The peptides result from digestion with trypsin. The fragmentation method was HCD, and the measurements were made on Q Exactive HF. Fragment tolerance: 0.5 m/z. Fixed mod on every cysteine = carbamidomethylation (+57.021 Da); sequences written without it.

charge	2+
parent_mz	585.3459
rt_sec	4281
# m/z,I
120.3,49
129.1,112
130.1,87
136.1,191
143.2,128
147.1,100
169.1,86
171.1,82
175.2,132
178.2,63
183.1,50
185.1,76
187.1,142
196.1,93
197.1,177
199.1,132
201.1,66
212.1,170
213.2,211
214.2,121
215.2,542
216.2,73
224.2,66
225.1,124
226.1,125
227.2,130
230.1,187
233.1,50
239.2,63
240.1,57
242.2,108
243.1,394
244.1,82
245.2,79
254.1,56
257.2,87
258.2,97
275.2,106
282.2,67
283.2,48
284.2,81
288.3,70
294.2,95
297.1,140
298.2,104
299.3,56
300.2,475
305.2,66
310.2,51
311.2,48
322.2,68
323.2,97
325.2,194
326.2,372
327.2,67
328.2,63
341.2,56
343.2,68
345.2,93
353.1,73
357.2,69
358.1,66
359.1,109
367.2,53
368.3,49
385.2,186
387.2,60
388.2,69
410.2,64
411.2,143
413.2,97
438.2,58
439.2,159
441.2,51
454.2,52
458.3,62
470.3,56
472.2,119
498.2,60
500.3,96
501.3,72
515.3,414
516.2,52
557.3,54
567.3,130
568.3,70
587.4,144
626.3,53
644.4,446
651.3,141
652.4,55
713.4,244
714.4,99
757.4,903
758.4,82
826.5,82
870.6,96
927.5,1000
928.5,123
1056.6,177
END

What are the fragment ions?
175.2 y1 +R, 343.2 y3 +PA, 557.3 y5 +LT, 644.4 y6 +S, 757.4 y7 +L, 870.6 y8 +I, 927.5 y9 +G, 243.1 b2 +EL, 300.2 b3 +G, 413.2 b4 +I, 325.2 y3-H2O, 326.2 y3-NH3, 626.3 y6-H2O, 225.1 b2-H2O, 282.2 b3-H2O, 215.2 a2, 385.2 a4, 758.4 y7 13C, 928.5 y9 13C

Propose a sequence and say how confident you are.
ELGILSLTPAR
Confidence: 0.98

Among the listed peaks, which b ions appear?
b2, b3 and b4.

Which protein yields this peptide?
NEDD4-binding protein 1 (N4BP1, O75113), residues 683 to 693.

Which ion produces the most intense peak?
m/z: 927.5 | Ion: y9 | Description: the last 9 residues (GILSLTPAR), charge 1+